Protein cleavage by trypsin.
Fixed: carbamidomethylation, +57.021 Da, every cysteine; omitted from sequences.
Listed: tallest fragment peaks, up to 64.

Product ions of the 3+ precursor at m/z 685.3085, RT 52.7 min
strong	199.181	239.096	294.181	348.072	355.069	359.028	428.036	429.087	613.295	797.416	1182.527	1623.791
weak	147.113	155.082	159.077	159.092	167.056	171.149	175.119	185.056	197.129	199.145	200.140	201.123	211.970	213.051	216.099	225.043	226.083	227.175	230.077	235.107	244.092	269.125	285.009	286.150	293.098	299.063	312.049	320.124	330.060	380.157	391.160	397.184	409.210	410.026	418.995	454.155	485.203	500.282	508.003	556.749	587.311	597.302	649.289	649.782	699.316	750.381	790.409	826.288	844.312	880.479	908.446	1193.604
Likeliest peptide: DNTGTENEPGNQLAGFDFK (90%)
PTMs: none
Formula: C87H128N24O34
Calculated mass: 2052.9025 Da
Precursor error: +0.6 ppm
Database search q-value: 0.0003
Stretches of unproven order: D1-N2, T3-E8, P9-Q12, L13-A14, G15-F16
Fragment ions: 147.113: y1, 294.181: y2, 409.210: y3, 613.295: y5, 797.416: y7, 1193.604: y11, 597.302: y11^2+, 230.077: b2, 908.446: y8-17, 213.051: b2-17, 844.312: b8-17